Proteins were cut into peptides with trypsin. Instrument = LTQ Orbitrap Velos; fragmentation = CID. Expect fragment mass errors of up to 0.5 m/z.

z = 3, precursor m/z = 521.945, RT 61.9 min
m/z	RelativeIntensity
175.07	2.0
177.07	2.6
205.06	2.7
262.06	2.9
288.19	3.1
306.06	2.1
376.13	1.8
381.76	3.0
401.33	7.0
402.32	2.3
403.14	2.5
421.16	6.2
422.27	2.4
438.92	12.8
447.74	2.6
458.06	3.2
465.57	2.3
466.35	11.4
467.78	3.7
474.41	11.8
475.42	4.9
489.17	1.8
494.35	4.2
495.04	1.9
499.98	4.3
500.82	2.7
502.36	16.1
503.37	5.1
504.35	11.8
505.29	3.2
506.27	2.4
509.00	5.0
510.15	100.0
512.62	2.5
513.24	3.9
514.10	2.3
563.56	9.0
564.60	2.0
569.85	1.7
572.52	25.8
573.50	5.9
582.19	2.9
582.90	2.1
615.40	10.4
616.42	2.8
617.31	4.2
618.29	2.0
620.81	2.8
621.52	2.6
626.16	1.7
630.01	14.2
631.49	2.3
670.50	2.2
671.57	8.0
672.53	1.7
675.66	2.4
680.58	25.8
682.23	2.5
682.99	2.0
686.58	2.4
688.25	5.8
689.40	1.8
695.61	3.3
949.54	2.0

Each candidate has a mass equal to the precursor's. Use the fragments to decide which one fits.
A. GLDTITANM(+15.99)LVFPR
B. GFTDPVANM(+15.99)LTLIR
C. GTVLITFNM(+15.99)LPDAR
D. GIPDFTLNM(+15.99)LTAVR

B - GFTDPVANM(+15.99)LTLIR.

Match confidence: 0.99
What each peak is:
572.52,y10^2+
680.58,y12^2+
502.36,y4
630.01,y11^2+ or b12-H2O^2+
438.92,y7^2+
474.41,y8^2+
466.35,b9-H2O^2+
615.40,y5
563.56,y10-H2O^2+
671.57,y12-H2O^2+
401.33,y3
421.16,b4
688.25,b7
503.37,y4 isotope
617.31,b6
381.76,y6^2+
616.42,y5 isotope
205.06,b2
177.07,a2
403.14,b4-H2O
422.27,b4 isotope
402.32,y3 isotope
306.06,b3
175.07,y1
618.29,b6 isotope
689.40,b7 isotope